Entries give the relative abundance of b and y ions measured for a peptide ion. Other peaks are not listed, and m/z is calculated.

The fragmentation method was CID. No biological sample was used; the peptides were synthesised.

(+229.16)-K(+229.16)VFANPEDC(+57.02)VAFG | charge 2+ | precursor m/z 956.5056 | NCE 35
558.352 1.0 "b6++"
587.428 4.0 "b1"
622.874 7.0 "b7++"
680.387 49.0 "b8++"
686.497 3.0 "b2"
760.403 43.0 "b9++"
809.937 53.0 "b10++"
833.565 4.0 "b3"
845.455 100.0 "b11++"
894.366 6.0 "y8"
904.602 17.0 "b4"
918.990 33.0 "b12++"
1018.645 25.0 "b5"
1244.740 4.0 "b7"
1359.767 6.0 "b8"

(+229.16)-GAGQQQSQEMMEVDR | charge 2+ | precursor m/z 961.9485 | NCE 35
287.192 3.0 "b1"
290.146 2.0 "y2"
358.229 9.0 "b2"
389.214 14.0 "y3"
415.250 10.0 "b3"
518.257 12.0 "y4"
519.223 1.0 "y8++"
543.309 20.0 "b4"
562.739 3.0 "y9++"
649.297 12.0 "y5"
671.367 23.0 "b5"
690.798 2.0 "y11++"
780.338 44.0 "y6"
783.338 1.0 "y13++"
799.426 35.0 "b6"
818.856 2.0 "y14++"
886.458 23.0 "b7"
909.380 17.0 "y7"
1014.517 22.0 "b8"
1037.439 9.0 "y8"
1124.471 37.0 "y9"
1143.559 55.0 "b9"
1252.530 13.0 "y10"
1274.600 28.0 "b10"
1380.588 13.0 "y11"
1405.640 22.0 "b11"
1508.647 6.0 "y12"
1534.683 37.0 "b12"
1565.668 24.0 "y13"
1633.751 8.0 "b13"
1636.705 8.0 "y14"
1748.778 100.0 "b14"

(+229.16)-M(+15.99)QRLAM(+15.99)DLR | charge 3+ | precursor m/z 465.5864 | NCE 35
175.119 2.9 "y1"
288.203 87.0 "y2"
423.247 11.6 "b5++"
554.278 100.0 "b7++"
610.820 2.9 "b8++"

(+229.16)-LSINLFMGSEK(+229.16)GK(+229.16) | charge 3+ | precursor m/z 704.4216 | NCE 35
343.254 17.9 "b1"
376.276 10.3 "y1"
395.781 25.6 "y3++"
430.286 17.9 "b2"
433.297 20.5 "y2"
460.302 7.7 "y4++"
503.818 7.7 "y5++"
532.329 35.9 "y6++"
543.370 12.8 "b3"
597.849 25.6 "y7++"
657.413 38.5 "b4"
671.384 41.0 "y8++"
727.926 17.9 "y9++"
770.497 28.2 "b5"
784.947 41.0 "y10++"
790.555 12.8 "y3"
839.984 30.8 "b11++"
841.489 20.5 "y11++"
868.495 12.8 "b12++"
885.005 100.0 "y12++"
917.566 17.9 "b6"
919.598 10.3 "y4"
1006.630 5.1 "y5"
1048.606 12.8 "b7"
1063.651 25.6 "y6"
1105.628 5.1 "b8"
1194.692 12.8 "y7"
1321.702 5.1 "b10"
1341.760 5.1 "y8"

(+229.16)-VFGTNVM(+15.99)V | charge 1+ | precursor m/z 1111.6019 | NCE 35
329.239 2.0 "b1"
476.307 12.0 "b2"
533.328 5.0 "b3"
634.376 12.0 "b4"
748.419 40.0 "b5"
783.371 15.0 "y7"
847.488 100.0 "b6"
994.523 36.0 "b7"

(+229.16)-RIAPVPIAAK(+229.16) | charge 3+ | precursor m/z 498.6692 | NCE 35
193.639 1.0 "b1++"
250.181 1.0 "b2++"
285.700 4.0 "b3++"
334.226 9.0 "b4++"
364.747 37.0 "y5++"
376.276 23.0 "y1"
383.760 39.0 "b5++"
386.271 1.0 "b1"
432.287 51.0 "b6++"
447.313 46.0 "y2"
488.829 46.0 "b7++"
518.350 100.0 "y3"
524.347 33.0 "b8++"
559.866 15.0 "b9++"
570.393 3.0 "b3"
631.434 19.0 "y4"
667.445 2.0 "b4"
728.487 30.0 "y5"
766.514 49.0 "b5"
924.608 1.0 "y7"
976.651 2.0 "b7"

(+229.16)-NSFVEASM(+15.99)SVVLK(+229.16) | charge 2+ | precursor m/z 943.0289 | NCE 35
344.213 22.8 "b1"
376.276 86.0 "y1"
431.245 24.6 "b2"
489.360 73.7 "y2"
578.314 52.6 "b3"
588.428 64.9 "y3"
604.842 8.8 "y9++"
654.376 1.8 "y10++"
677.382 73.7 "b4"
687.497 21.1 "y4"
771.426 3.5 "y12++"
774.529 33.3 "y5"
806.425 100.0 "b5"
877.462 82.5 "b6"
921.564 28.1 "y6"
964.494 31.6 "b7"
1008.596 35.1 "y7"
1079.633 42.1 "y8"
1111.529 12.3 "b8"
1198.561 14.0 "b9"
1208.676 47.4 "y9"
1297.630 26.3 "b10"
1307.744 26.3 "y10"
1396.698 42.1 "b11"
1454.813 12.3 "y11"
1509.782 33.3 "b12"
1541.845 17.5 "y12"

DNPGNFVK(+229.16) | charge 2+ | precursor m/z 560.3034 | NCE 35
230.077 3.0 "b2"
368.731 1.0 "y4++"
376.276 18.0 "y1"
445.768 100.0 "y6++"
475.344 21.0 "y2"
498.194 4.0 "b5"
502.790 2.0 "y7++"
622.413 9.0 "y3"
645.263 10.0 "b6"
736.456 3.0 "y4"
744.331 6.0 "b7"
793.477 1.0 "y5"
890.530 2.0 "y6"

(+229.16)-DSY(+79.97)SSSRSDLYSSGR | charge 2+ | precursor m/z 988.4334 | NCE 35
319.172 2.0 "y3"
345.197 22.0 "b1"
406.204 6.0 "y4"
432.229 3.0 "b2"
569.268 9.0 "y5"
607.792 4.0 "y11++"
647.761 4.0 "b9++"
651.308 2.0 "y12++"
675.259 2.0 "b3"
682.352 100.0 "y6"
704.303 1.0 "b10++"
762.291 11.0 "b4"
785.835 3.0 "b11++"
797.379 8.0 "y7"
816.339 64.0 "y14++"
829.351 1.0 "b12++"
849.323 3.0 "b5"
884.411 16.0 "y8"
901.378 10.0 "b14++"
936.355 2.0 "b6"
1040.512 3.0 "y9"
1092.456 7.0 "b7"
1127.544 4.0 "y10"
1179.488 5.0 "b8"
1214.576 20.0 "y11"
1294.515 65.0 "b9"
1301.608 3.0 "y12"
1407.599 4.0 "b10"
1544.638 1.0 "y13"
1570.662 5.0 "b11"
1631.670 29.0 "y14"
1801.748 2.0 "b14"

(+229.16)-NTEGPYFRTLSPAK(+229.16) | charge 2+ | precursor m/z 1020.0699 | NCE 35
344.213 7.0 "b1"
376.276 30.0 "y1"
445.261 5.0 "b2"
447.313 3.0 "y2"
501.319 2.0 "y7++"
544.366 35.0 "y3"
574.303 27.0 "b3"
574.853 6.0 "y8++"
631.398 36.0 "y4"
648.333 3.0 "b9++"
656.385 2.0 "y9++"
704.875 6.0 "b10++"
728.378 2.0 "b5"
733.422 100.0 "y11++"
744.482 7.0 "y5"
748.391 6.0 "b11++"
797.943 6.0 "y12++"
832.436 14.0 "b13++"
845.529 16.0 "y6"
848.467 16.0 "y13++"
891.441 9.0 "b6"
1001.630 12.0 "y7"
1038.509 6.0 "b7"
1148.699 4.0 "y8"
1194.610 18.0 "b8"
1295.658 5.0 "b9"
1311.762 5.0 "y9"
1408.815 21.0 "y10"
1465.836 35.0 "y11"
1495.774 17.0 "b11"
1594.879 6.0 "y12"
1663.864 16.0 "b13"
1695.927 5.0 "y13"

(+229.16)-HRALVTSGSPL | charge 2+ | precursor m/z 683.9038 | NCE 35
229.155 45.5 "y2"
316.187 2.3 "y3"
367.229 4.5 "b1"
403.764 9.1 "b5++"
454.287 11.4 "b6++"
497.803 9.1 "b7++"
523.330 6.8 "b2"
526.314 34.1 "b8++"
561.288 34.1 "y6"
569.830 100.0 "b9++"
594.367 4.5 "b3"
618.357 61.4 "b10++"
660.356 13.6 "y7"
707.451 11.4 "b4"
806.520 25.0 "b5"
907.568 2.3 "b6"
994.600 40.9 "b7"
1000.579 11.4 "y10"
1051.621 13.6 "b8"
1138.653 68.2 "b9"

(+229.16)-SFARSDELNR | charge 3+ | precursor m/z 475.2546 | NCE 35
175.119 8.0 "y1"
289.162 3.0 "y2"
317.202 3.0 "b1"
346.208 14.0 "b4++"
367.177 2.0 "y6++"
389.724 4.0 "b5++"
402.246 19.0 "y3"
447.238 100.0 "b6++"
464.271 15.0 "b2"
511.759 27.0 "b7++"
531.289 41.0 "y4"
535.308 12.0 "b3"
554.281 7.0 "y9++"
568.301 14.0 "b8++"
625.322 37.0 "b9++"
646.315 8.0 "y5"
733.348 12.0 "y6"

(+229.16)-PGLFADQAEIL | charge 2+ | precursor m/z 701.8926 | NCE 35
245.186 13.0 "y2"
497.328 8.7 "b3"
644.397 13.0 "b4"
715.434 13.0 "b5"
830.461 4.3 "b6"
906.457 4.3 "y8"
958.520 13.0 "b7"
1029.557 8.7 "b8"
1158.599 100.0 "b9"

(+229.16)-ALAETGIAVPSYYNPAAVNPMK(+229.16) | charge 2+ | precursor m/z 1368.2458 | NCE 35
414.291 3.0 "b2"
485.328 4.0 "b3"
507.316 1.0 "y2"
604.369 15.0 "y3"
614.371 11.0 "b4"
715.419 8.0 "b5"
718.412 21.0 "y4"
772.440 21.0 "b6"
817.480 6.0 "y5"
885.524 35.0 "b7"
888.517 6.0 "y6"
956.561 69.0 "b8"
959.555 1.0 "y7"
1055.630 89.0 "b9"
1056.607 51.0 "y8"
1170.650 8.0 "y9"
1239.715 1.0 "b11"
1333.714 7.0 "y10"
1496.777 3.0 "y11"
1565.841 3.0 "b13"
1583.809 2.0 "y12"
1679.884 11.0 "b14"
1680.862 100.0 "y13"
1779.930 10.0 "y14"
1847.974 2.0 "b16"
1850.967 12.0 "y15"
1919.011 2.0 "b17"
1964.051 2.0 "y16"